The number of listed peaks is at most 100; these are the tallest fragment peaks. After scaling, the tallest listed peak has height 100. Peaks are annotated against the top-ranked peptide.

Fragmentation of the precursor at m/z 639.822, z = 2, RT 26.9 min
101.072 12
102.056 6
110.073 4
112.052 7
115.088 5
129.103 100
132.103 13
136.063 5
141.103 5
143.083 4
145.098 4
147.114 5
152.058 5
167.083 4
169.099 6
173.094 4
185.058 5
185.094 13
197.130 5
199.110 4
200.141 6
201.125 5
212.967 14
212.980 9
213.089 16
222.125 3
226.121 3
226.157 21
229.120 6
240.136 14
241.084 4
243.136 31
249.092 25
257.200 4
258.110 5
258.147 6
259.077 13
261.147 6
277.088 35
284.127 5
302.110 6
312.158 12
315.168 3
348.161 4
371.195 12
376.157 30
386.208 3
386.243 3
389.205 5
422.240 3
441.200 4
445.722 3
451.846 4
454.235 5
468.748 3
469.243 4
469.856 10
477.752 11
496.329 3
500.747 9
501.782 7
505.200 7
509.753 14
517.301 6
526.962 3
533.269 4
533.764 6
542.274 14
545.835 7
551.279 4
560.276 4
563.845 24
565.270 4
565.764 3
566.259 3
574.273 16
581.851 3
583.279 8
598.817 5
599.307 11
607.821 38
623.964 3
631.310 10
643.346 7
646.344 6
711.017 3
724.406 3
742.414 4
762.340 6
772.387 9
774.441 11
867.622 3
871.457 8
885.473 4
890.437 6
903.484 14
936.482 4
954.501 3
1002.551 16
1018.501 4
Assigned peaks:
m/z 607.821: parent-CH4SO 2+
m/z 277.088: b2
m/z 243.136: y2-H2O
m/z 376.157: b3
m/z 249.092: a2
m/z 213.089: b2-CH4SO
m/z 574.273: b9 2+
m/z 1002.551: y8
m/z 903.484: y7
m/z 509.753: b8 2+
m/z 132.103: y1
m/z 259.077: b2-H2O
m/z 101.072: imm. Q
m/z 371.195: y3-H2O
m/z 312.158: b3-CH4SO
m/z 774.441: y6
m/z 631.310: parent-NH3 2+
m/z 500.747: b8-H2O 2+
m/z 505.200: b4
m/z 501.782: y8 2+
m/z 890.437: b7
m/z 762.340: b6
m/z 646.344: y5
m/z 517.301: y4
m/z 261.147: y2
m/z 102.056: imm. E
m/z 389.205: y3
m/z 885.473: y7-H2O
m/z 1018.501: b8
m/z 441.200: b4-CH4SO
m/z 348.161: a3
m/z 565.270: b9-H2O 2+
m/z 386.243: KEK internal
m/z 445.722: b7 2+
m/z 566.259: b9-NH3 2+ M+1
m/z 954.501: b8-CH4SO
m/z 386.208: EKQ internal
m/z 565.764: b9-NH3 2+
Best candidate: M[Oxidation]EVEKEKQEL [99%]
Share of listed intensity explained: 47% | Bonds covered: 8 of 9 | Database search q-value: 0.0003 | From protein: Nucleoprotein TPR (TPR, P12270) | Neutral mass: 1277.629 Da | Order taken from the database: M1-E2

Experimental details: The sample analysed here came from Homo sapiens. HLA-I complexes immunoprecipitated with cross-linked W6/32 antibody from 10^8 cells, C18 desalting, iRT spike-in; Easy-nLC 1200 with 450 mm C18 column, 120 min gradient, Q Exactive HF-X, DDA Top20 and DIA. Sample conditions: strain: HAP1; material: cultured cells; extract: HLA class I immunopeptides (W6/32 immunoprecipitation). No enzymatic digestion preceded the measurement of these peptides. Tandem mass spectra were obtained by HCD.